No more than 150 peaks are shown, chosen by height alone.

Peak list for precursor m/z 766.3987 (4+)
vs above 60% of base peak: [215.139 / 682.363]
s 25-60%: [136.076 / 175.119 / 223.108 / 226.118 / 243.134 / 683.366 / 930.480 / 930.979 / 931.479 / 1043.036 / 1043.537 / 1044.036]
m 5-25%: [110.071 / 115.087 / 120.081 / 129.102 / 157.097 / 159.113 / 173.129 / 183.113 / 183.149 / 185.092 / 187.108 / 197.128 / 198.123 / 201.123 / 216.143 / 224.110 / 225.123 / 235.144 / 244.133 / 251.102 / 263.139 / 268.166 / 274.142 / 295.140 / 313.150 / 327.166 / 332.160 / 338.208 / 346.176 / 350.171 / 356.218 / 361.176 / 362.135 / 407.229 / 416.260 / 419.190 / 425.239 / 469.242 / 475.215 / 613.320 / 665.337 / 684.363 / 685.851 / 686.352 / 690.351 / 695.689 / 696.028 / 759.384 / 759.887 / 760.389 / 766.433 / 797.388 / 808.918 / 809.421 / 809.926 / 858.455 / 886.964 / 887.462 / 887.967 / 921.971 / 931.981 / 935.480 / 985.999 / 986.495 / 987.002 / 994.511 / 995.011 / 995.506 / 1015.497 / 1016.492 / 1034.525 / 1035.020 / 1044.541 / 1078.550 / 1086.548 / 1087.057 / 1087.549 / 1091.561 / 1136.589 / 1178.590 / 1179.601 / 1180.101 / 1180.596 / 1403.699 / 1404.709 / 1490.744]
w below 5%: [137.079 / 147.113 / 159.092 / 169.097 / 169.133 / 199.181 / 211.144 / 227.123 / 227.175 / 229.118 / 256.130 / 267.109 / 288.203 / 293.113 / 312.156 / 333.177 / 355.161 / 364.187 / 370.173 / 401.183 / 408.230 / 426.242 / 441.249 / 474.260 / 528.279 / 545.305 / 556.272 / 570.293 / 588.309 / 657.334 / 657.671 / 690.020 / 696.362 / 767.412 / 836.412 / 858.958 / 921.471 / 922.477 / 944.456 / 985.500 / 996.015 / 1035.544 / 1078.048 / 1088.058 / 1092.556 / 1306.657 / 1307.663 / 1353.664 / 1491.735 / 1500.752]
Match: ELLSYVSVSPQSGVVFAQRAFDHEQLR 99%
PTMs: none; Formula: C137H212N38O42; Theoretical neutral mass: 3061.5621 Da; Explained intensity: 83%; Bond coverage: 20 of 26; Neutral mass: 3061.566 Da; Order not fixed by the main ion series: E1-L2, S4-V6, S7-V8, A17-R19
Fragment assignments:
175.12: y1
288.20: y2
416.26: y3
545.31: y4
682.36: y5
797.39: y6
944.46: y7
1015.50: y8
685.85: y11++
759.38: y12++
808.92: y13++
858.46: y14++
886.96: y15++
930.48: y16++
994.51: y17++
1043.04: y18++
695.69: y18+++
1086.55: y19++
1179.60: y21++
243.13: b2
356.22: b3
528.28: y4-NH3
665.34: y5-NH3
1353.66: y11-NH3
921.47: y16-H2O++
921.97: y16-NH3++
985.50: y17-H2O++
986.00: y17-NH3++
1034.53: y18-NH3++
225.12: b2-H2O
338.21: b3-H2O
425.24: b4-H2O
588.31: b5-H2O
215.14: a2
129.10: int GV-CO
157.10: int GV
159.11: int VS-CO
169.10: int VS-H2O
173.13: int LS-CO
183.11: int LS-H2O
185.09: int SP
187.11: int VS
198.12: int PQ-CO
199.18: int LL-CO
201.12: int LS
223.11: int SY-CO
226.12: int PQ
227.18: int LL
235.14: int YV-CO
251.10: int SY
256.13: int SVS-H2O
263.14: int YV
267.11: int HE
274.14: int SVS
295.14: int SPQ-H2O
313.15: int SPQ
332.16: int SYV-H2O
346.18: int LSY-H2O
350.17: int SYV
364.19: int LSY
370.17: int PQSG
469.24: int PQSGV
110.07: Imm-H
120.08: Imm-F
136.08: Imm-Y
137.08: Imm-Y iso1
216.14: a2 iso1
224.11: int SY-CO iso1
227.12: int PQ iso1
426.24: b4-H2O iso1
683.37: y5 iso1
684.36: y5 iso2
686.35: y11++ iso1
696.03: y18+++ iso1
696.36: y18+++ iso2
759.89: y12++ iso1
760.39: y12++ iso2
809.42: y13++ iso1
809.93: y13++ iso2
858.96: y14++ iso1
887.46: y15++ iso1
887.97: y15++ iso2
922.48: y16-NH3++ iso1
930.98: y16++ iso1
931.48: y16++ iso2
931.98: y16++ iso3
986.50: y17-NH3++ iso1
987.00: y17-NH3++ iso2
995.01: y17++ iso1
995.51: y17++ iso2
996.02: y17++ iso3
1016.49: y8 iso1
1035.02: y18-NH3++ iso1
1043.54: y18++ iso1
1044.04: y18++ iso2
1044.54: y18++ iso3
1087.06: y19++ iso1
1180.10: y21++ iso1
1180.60: y21++ iso2

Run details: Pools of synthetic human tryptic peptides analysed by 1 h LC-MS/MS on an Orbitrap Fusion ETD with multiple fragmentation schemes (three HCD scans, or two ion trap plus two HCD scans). Sample conditions: run type: standard. Fragmentation type: HCD. Source: synthetic peptides.